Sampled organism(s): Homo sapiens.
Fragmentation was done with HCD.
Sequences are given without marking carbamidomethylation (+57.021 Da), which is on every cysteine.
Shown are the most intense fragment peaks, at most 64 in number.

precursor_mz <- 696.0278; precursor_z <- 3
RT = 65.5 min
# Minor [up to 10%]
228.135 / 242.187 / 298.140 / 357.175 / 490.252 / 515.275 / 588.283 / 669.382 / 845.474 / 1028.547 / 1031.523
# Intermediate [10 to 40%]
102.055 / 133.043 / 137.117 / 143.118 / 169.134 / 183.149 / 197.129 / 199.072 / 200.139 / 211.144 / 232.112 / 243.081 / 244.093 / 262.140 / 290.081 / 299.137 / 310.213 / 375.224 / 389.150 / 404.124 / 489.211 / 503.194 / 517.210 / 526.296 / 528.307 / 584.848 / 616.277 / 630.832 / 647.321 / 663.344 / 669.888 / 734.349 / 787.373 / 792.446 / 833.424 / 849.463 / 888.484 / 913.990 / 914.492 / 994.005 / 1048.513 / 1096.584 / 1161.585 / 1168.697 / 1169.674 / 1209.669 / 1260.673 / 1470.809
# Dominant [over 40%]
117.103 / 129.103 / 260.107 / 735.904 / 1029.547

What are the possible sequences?
VCENIPIVLCGNKVDIKD [near certain]

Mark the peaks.
102.055,E immonium
133.043,C(cam) immonium
232.112,a2
260.107,b2
262.140,y2
310.213,internal-PIV
357.175,internal-ENI
375.224,y3
389.150,b3
404.124,internal-CEN
490.252,y4
503.194,b4
517.210,internal-CENI
588.283,a5
616.277,b5
630.832,y11^2
735.904,y13^2
792.446,y14^2
849.463,y15^2
888.484,y8
913.990,y16^2
914.492,y16^2 iso1
994.005,y17^2
1048.513,y9
1161.585,y10
1260.673,y11
1470.809,y13

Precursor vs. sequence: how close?
The mass error is +0.8 ppm, as the calculated m/z is 696.0272.

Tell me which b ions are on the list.
b2, b3, b4 and b5.